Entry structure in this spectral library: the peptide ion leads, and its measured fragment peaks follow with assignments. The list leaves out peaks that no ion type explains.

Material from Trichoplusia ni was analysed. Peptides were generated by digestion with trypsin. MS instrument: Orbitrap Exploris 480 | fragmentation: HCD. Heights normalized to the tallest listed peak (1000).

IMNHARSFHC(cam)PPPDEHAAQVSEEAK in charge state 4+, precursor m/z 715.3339
129.10;699 (y1-H2O+)
130.09;367 (y1-NH3+)
133.04;136 (Imm-C(cam))
147.11;551 (y1+)
195.11;81 (internal-PP)
200.14;126 (y2-H2O+)
217.14;482 (a2+)
218.15;491 (y2+)
245.13;137 (b2+)
249.10;100 (internal-EH-H2O)
267.11;216 (internal-EH)
310.14;131 (internal-PPD)
329.18;122 (y3-H2O+)
338.15;96 (internal-EHA)
346.13;102 (internal-SEE)
347.19;114 (y3+)
407.19;429 (internal-PPPD)
439.18;119 (internal-PPDE)
479.24;94 (b8++)
535.27;226 (y10++)
535.59;150 (y15+++)
536.24;205 (internal-PPPDE)
547.77;425 (b9++)
554.25;172 (b14+++)
563.26;249 (y5+)
590.78;98 (y11-H2O++)
599.79;267 (y11++)
619.27;91 (b10-NH3++)
627.78;625 (b10++)
642.95;153 (b16+++)
643.29;273 (b16+++ M+1)
662.34;292 (y6+)
666.63;145 (b17+++)
667.30;225 (b11-H2O++)
673.29;98 (internal-PPPDEH)
676.31;104 (b11++)
687.06;153 (y24++++)
687.31;91 (y24++++ M+1)
690.31;283 (b18+++)
705.83;195 (y13++)
724.83;90 (b12++)
733.00;294 (b19+++)
754.35;713 (y14++)
788.37;87 (y21+++)
790.39;215 (y7+)
793.88;88 (y15-H2O++)
802.88;1000 (y15++)
830.88;356 (b14++)
861.43;737 (y8+)
872.07;91 (y23+++)
872.40;183 (y23+++ M+1)
895.40;498 (b15++)
929.47;85 (a8+)
932.47;602 (y9+)
957.47;242 (b8+)
1069.53;119 (y10+)
1094.53;317 (b9+)
1254.57;271 (b10+)
1410.66;154 (y13+)
Match confidence: confident

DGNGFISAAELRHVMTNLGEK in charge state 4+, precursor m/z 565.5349
120.08;332 (Imm-F)
129.10;144 (y1-H2O+)
130.09;125 (y1-NH3+)
131.08;94 (internal-SA-CO)
145.06;190 (a2+)
147.11;121 (y1+)
155.04;35 (b2-H2O+)
159.08;60 (internal-SA)
172.07;105 (internal-GN)
173.06;170 (b2+)
173.13;40 (internal-IS-CO)
177.10;115 (internal-GF-CO)
201.12;48 (internal-IS)
205.10;58 (internal-GF)
258.14;33 (y2-H2O+)
269.09;56 (b3-H2O+)
276.16;29 (y2+)
287.10;40 (b3+)
319.14;62 (internal-NGF)
326.11;29 (b4-H2O+)
333.18;121 (y3+)
344.12;53 (b4+)
446.26;56 (y4+)
474.16;46 (b5-NH3+)
499.93;26 (y13+++)
500.26;29 (y13+++ M+1)
523.61;51 (y14+++)
552.62;143 (y15+++)
560.30;60 (y5+)
590.32;77 (y16+++)
592.81;27 (y10++)
649.36;134 (y11++)
661.35;125 (y6+)
713.87;128 (y12++)
749.40;385 (y13++)
776.40;32 (y14-NH3++)
784.91;361 (y14++)
792.39;143 (y7+)
819.43;75 (y15-H2O++)
819.92;99 (y15-NH3++)
828.43;1000 (y15++)
876.46;29 (y16-NH3++)
884.97;212 (y16++)
891.46;42 (y8+)
1028.51;33 (y9+)
Match confidence: confident

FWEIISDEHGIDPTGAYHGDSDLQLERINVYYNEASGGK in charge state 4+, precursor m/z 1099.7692
120.08;296 (Imm-F)
129.10;141 (y1-H2O+)
136.08;109 (Imm-Y)
147.11;92 (y1+)
159.09;116 (Imm-W)
204.13;137 (y2+)
261.16;223 (y3+)
306.16;497 (a2+)
334.15;790 (b2+)
348.19;254 (y4+)
419.22;161 (y5+)
423.20;94 (internal-HGID)
429.21;78 (internal-WEI)
463.20;1000 (b3+)
576.28;360 (b4+)
662.31;92 (y7+)
689.37;78 (b5+)
822.39;157 (y22+++)
822.73;314 (y22+++ M+1)
825.37;119 (y8+)
977.50;192 (y17++)
985.47;342 (y27+++)
985.80;777 (y27+++ M+1)
988.44;115 (y9+)
1078.53;121 (y19++)
1079.03;199 (y19++ M+1)
1080.52;105 (y30+++)
1080.85;247 (y30+++ M+1)
1126.20;111 (y31+++)
1126.53;300 (y31+++ M+1)
1157.53;93 (b9+)
1164.56;381 (y21++)
1165.06;618 (y21++ M+1)
1233.09;224 (y22++)
1236.57;181 (y34+++)
1236.90;688 (y34+++ M+1)
1314.62;111 (y12+)
1327.62;101 (b11+)
1442.66;293 (b12+)
1443.66;305 (b12+ M+1)
1469.19;79 (y27-NH3++)
1477.70;311 (y27++)
1478.20;796 (y27++ M+1)
1535.21;71 (y28++)
1535.71;185 (y28++ M+1)
1931.89;63 (b17+)
Match confidence: confident

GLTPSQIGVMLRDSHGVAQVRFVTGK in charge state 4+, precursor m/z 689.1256
120.08;97 (Imm-F)
129.10;446 (y1-H2O+)
130.09;190 (y1-NH3+)
143.12;866 (a2+)
147.11;232 (y1+)
153.10;67 (b2-H2O+)
157.10;160 (internal-GV)
167.08;63 (internal-PS-H2O)
171.11;1000 (b2+)
173.13;80 (internal-VT-CO)
185.09;98 (internal-PS)
199.11;88 (internal-TP)
201.12;65 (internal-VT)
204.13;148 (y2+)
216.10;133 (internal-SQ)
272.16;344 (b3+)
295.14;244 (internal-PSQ-H2O)
305.18;133 (y3+)
313.15;350 (internal-PSQ)
426.24;85 (internal-PSQI)
621.34;598 (y23++++)
621.59;856 (y23++++ M+1)
634.34;129 (y17+++)
646.60;85 (y24++++)
646.85;223 (y24++++ M+1)
647.10;113 (y24++++ M+2)
649.87;97 (y12++)
684.63;169 (precursor-H2O++++)
684.87;144 (b13++)
686.37;603 (y19+++)
693.38;104 (y13++)
724.07;719 (y20+++)
766.75;313 (y21+++)
795.77;506 (y22+++)
796.10;899 (y22+++ M+1)
828.12;865 (y23+++)
861.80;187 (y24+++)
951.01;119 (y17++)
965.51;76 (b19-H2O++)
1000.54;159 (y18++)
1005.59;243 (y9+)
1020.55;138 (y19-NH3++)
1029.05;721 (y19++)
1077.09;92 (y20-NH3++)
1085.60;339 (y20++)
1149.62;175 (y21++)
1161.67;210 (y11+)
1193.15;224 (y22++)
Match confidence: confident

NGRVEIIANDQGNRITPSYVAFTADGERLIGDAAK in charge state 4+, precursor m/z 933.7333
120.08;201 (Imm-F)
129.10;294 (y1-H2O+)
130.09;219 (y1-NH3+)
136.08;208 (Imm-Y)
147.11;417 (y1+)
200.14;37 (y2-H2O+)
218.15;197 (y2+)
289.19;351 (y3+)
320.16;35 (internal-AFT)
328.17;38 (b3+)
404.21;34 (y4+)
422.26;39 (y8++)
461.23;136 (y5+)
515.29;497 (y10++)
556.28;41 (b5+)
574.32;34 (y6+)
608.32;37 (y12++)
658.84;65 (y13++)
669.37;32 (b6+)
732.38;57 (y14++)
732.88;62 (y14++ M+1)
767.90;44 (y15++)
769.40;49 (b14++)
782.45;43 (b7+)
825.94;51 (b15++)
867.95;32 (b16-NH3++)
876.46;186 (b16++)
884.12;249 (y25+++)
884.46;447 (y25+++ M+1)
929.23;72 (precursor-H2O++++)
929.48;336 (precursor-NH3++++)
929.73;467 (precursor-NH3++++ M+1)
959.50;133 (b18-H2O++)
968.50;155 (b18++)
991.01;43 (y19++)
1015.84;42 (b28+++)
1029.58;80 (y10+)
1041.52;53 (y20++)
1050.03;342 (b19++)
1053.54;45 (b29+++)
1082.56;403 (b10+)
1091.23;89 (b30+++)
1091.56;236 (b30+++ M+1)
1099.57;155 (b20++)
1126.59;45 (y11-H2O+)
1135.09;275 (b21++)
1144.59;111 (y11+)
1148.58;415 (b32+++)
1148.91;1000 (b32+++ M+1)
1172.26;168 (b33+++)
1195.94;258 (b34+++)
1196.27;644 (b34+++ M+1)
1208.63;66 (b22++)
1215.63;104 (y12+)
1253.13;61 (y24-NH3++)
1316.68;154 (y13+)
1352.18;286 (b25++)
1463.75;78 (y14+)
1534.78;75 (y15+)
Match confidence: confident